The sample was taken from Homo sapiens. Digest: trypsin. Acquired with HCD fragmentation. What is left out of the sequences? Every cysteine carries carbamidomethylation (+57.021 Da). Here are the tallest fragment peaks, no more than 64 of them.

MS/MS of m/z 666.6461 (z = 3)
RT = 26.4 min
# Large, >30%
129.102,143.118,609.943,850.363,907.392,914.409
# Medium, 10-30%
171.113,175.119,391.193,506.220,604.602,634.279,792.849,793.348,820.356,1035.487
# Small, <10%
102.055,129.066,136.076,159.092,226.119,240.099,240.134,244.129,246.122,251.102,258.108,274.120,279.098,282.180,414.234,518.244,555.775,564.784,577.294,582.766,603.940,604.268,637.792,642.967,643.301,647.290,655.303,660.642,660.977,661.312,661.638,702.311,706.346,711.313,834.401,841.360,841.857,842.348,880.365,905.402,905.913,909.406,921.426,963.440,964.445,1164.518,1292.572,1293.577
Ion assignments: Imm-E = 102.055, Imm-Y = 136.076, a2 = 143.118, Imm-W = 159.092, b2 = 171.113, y1 = 175.119, int(EQ-H2O) = 240.099, int(KD) = 244.129, int(SW-CO) = 246.122, int(DY-CO) = 251.102, int(EQ) = 258.108, int(SW) = 274.120, int(DY) = 279.098, b3-NH3 = 282.180, y3 = 391.193, b4 = 414.234, y4 = 506.220, y8²⁺ = 518.244, b5 = 577.294, y9²⁺ = 582.766, y14³⁺ = 609.943, y5 = 634.279, y10-H2O²⁺ = 637.792, y15³⁺ = 642.967, y15³⁺ isotope = 643.301, precursor-H2O³⁺ = 660.642, precursor-H2O³⁺ isotope = 660.977, precursor-H2O³⁺ 2nd isotope = 661.312, y11-H2O²⁺ = 702.311, b6 = 706.346, y11²⁺ = 711.313, y12²⁺ = 792.849, y12²⁺ isotope = 793.348, y6 = 820.356, b7 = 834.401, y13-H2O²⁺ = 841.360, y13-NH3²⁺ = 841.857, y13²⁺ = 850.363, y14-H2O²⁺ = 905.402, y7 = 907.392, y14²⁺ = 914.409, b8 = 963.440, y8 = 1035.487, y9 = 1164.518, y10 = 1292.572
Best match: AVKDYEQEKSWQDSER [99%]
PTMs: none
Chemical formula: C85H128N24O32
Cleavages seen: 14 of 15
Taxon: Homo sapiens